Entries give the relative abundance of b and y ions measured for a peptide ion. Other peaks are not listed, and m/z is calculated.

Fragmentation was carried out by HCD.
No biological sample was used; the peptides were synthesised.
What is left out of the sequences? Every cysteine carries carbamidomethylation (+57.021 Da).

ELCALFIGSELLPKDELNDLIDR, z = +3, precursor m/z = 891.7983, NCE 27
  175.119/6 "y1"
  243.134/9 "b2"
  290.146/1 "y2"
  403.165/12 "b3"
  403.230/1 "y3"
  474.202/16 "b4"
  516.314/6 "y4"
  587.286/11 "b5"
  615.820/1 "y10++"
  631.341/1 "y5"
  664.346/30 "y11++"
  720.888/7 "y12++"
  734.354/9 "b6"
  745.384/2 "y6"
  777.430/5 "y13++"
  841.952/4 "y14++"
  847.438/4 "b7"
  858.468/2 "y7"
  885.468/12 "y15++"
  904.460/1 "b8"
  913.978/80 "y16++"
  970.520/61 "y17++"
  987.511/3 "y8"
  991.492/1 "b9"
  1044.055/100 "y18++"
  1100.597/44 "y19++"
  1102.537/4 "y9"
  1136.115/31 "y20++"
  1216.130/24 "y21++"
  1230.632/1 "y10"
  1233.618/1 "b11"
  1327.685/26 "y11"
  1346.702/1 "b12"
  1440.769/3 "y12"
  1553.853/1 "y13"
  1571.850/1 "b14"
  1826.949/1 "y16"

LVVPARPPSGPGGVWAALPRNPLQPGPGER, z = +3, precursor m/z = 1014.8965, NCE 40
  175.119/73 "y1"
  181.095/4 "y3++"
  213.160/100 "b2"
  312.228/12 "b3"
  458.236/11 "y4"
  515.257/5 "y5"
  612.310/59 "y6"
  636.419/32 "b6"
  659.355/12 "y12++"
  715.897/6 "y13++"
  740.369/7 "y7"
  771.433/5 "b16++"
  786.934/4 "y15++"
  950.505/39 "y9"
  1035.056/6 "y20++"
  1047.092/7 "b21++"
  1063.566/6 "y21++"
  1064.548/21 "y10"
  1107.082/9 "y22++"
  1155.609/18 "y23++"
  1204.135/53 "y24++"
  1216.190/13 "b24++"
  1284.742/11 "b14"
  1725.980/6 "b18"

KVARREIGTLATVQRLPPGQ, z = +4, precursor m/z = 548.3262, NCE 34
  147.076/100 "y1"
  204.098/2 "y2"
  299.208/2 "b3"
  301.151/8 "y3"
  398.203/11 "y4"
  511.287/12 "y5"
  560.672/41 "b15+++"
  562.849/6 "b10++"
  598.367/27 "b11++"
  630.718/8 "b17+++"
  648.891/6 "b12++"
  667.389/5 "y6"
  682.076/29 "b19+++"
  698.425/4 "b13++"
  795.447/6 "y7"

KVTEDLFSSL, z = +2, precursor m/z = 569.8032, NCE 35
  132.102/72 "y1"
  219.134/100 "y2"
  228.171/4 "b2"
  306.166/14 "y3"
  329.218/5 "b3"
  453.234/3 "y4"
  458.261/5 "b4"
  573.288/29 "b5"
  686.372/60 "b6"
  833.440/23 "b7"
  920.472/9 "b8"
  1007.504/6 "b9"

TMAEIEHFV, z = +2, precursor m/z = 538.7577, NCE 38
  118.086/14 "y1"
  233.095/70 "b2"
  265.155/26 "y2"
  304.133/23 "b3"
  402.214/100 "y3"
  433.175/8 "b4"
  531.256/18 "y4"
  644.340/12 "y5"
  773.383/13 "y6"
  844.420/44 "y7"

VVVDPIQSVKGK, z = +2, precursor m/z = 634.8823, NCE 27
  147.113/23 "y1"
  199.144/90 "b2"
  204.134/16 "y2"
  298.213/10 "b3"
  332.229/6 "y3"
  413.239/27 "b4"
  428.766/43 "y8++"
  486.280/18 "y9++"
  518.330/8 "y5"
  535.814/57 "y10++"
  585.348/15 "y11++"
  646.388/11 "y6"
  856.525/100 "y8"
  971.552/72 "y9"
  1070.620/91 "y10"
  1169.689/7 "y11"

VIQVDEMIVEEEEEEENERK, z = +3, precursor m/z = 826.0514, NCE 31
  147.113/13 "y1"
  213.160/78 "b2"
  303.214/19 "y2"
  341.218/93 "b3"
  432.257/6 "y3"
  440.287/4 "b4"
  546.299/22 "y4"
  596.260/3 "y9++"
  660.781/19 "y10++"
  675.342/21 "y5"
  725.302/34 "y11++"
  774.837/90 "y12++"
  804.385/37 "y6"
  815.397/11 "b7"
  831.379/70 "y13++"
  896.899/52 "y14++"
  933.427/33 "y7"
  961.420/36 "y15++"
  1018.934/96 "y16++"
  1062.470/41 "y8"
  1068.468/100 "y17++"
  1132.497/74 "y18++"
  1191.512/48 "y9"
  1320.555/51 "y10"
  1449.598/95 "y11"
  1548.666/72 "y12"
  1661.750/20 "y13"

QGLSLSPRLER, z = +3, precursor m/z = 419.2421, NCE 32
  175.119/17 "y1"
  186.087/2 "b2"
  209.126/1 "y3++"
  287.177/1 "y4++"
  299.171/1 "b3"
  304.162/1 "y2"
  335.703/11 "y5++"
  379.219/40 "y6++"
  417.246/4 "y3"
  420.240/1 "b8++"
  435.761/31 "y7++"
  479.277/100 "y8++"
  499.287/1 "b5"
  535.819/20 "y9++"
  541.304/2 "b10++"
  564.330/18 "y10++"
  573.347/1 "y4"
  670.399/1 "y5"
  757.432/1 "y6"
  957.548/1 "y8"

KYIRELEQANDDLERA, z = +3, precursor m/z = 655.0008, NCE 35
  246.156/29 "y2"
  292.166/7 "b2"
  345.700/5 "b5++"
  375.199/23 "y3"
  402.242/6 "b6++"
  405.250/4 "b3"
  466.764/27 "b7++"
  488.283/94 "y4"
  530.793/26 "b8++"
  561.351/7 "b4"
  566.311/12 "b9++"
  603.310/87 "y5"
  623.333/4 "b10++"
  690.393/8 "b5"
  718.337/73 "y6"
  738.360/5 "b12++"
  779.876/10 "y13++"
  803.477/16 "b6"
  832.380/100 "y7"
  836.418/49 "y14++"
  903.417/64 "y8"
  917.950/85 "y15++"
  932.520/66 "b7"
  1031.475/15 "y9"
  1060.579/16 "b8"
  1131.616/5 "b9"
  1160.518/7 "y10"

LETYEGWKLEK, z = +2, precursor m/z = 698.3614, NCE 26
  147.113/27 "y1"
  243.134/65 "b2"
  276.155/13 "y2"
  344.182/25 "b3"
  389.239/17 "y3"
  507.245/3 "b4"
  517.334/16 "y4"
  526.774/4 "y8++"
  577.298/100 "y9++"
  636.288/7 "b5"
  641.819/32 "y10++"
  703.414/9 "y5"
  760.435/44 "y6"
  879.388/8 "b7"
  889.478/42 "y7"
  1007.483/16 "b8"
  1052.541/35 "y8"
  1120.567/11 "b9"
  1153.589/70 "y9"
  1249.610/24 "b10"
  1282.631/4 "y10"

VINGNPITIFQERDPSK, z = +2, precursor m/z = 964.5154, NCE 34
  147.113/19 "y1"
  213.160/27 "b2"
  234.145/13 "y2"
  327.203/12 "b3"
  331.198/56 "y3"
  602.326/17 "y5"
  715.886/36 "y12++"
  859.427/17 "y7"
  1006.495/59 "y8"
  1119.579/41 "y9"
  1220.627/61 "y10"
  1333.711/14 "y11"
  1430.764/100 "y12"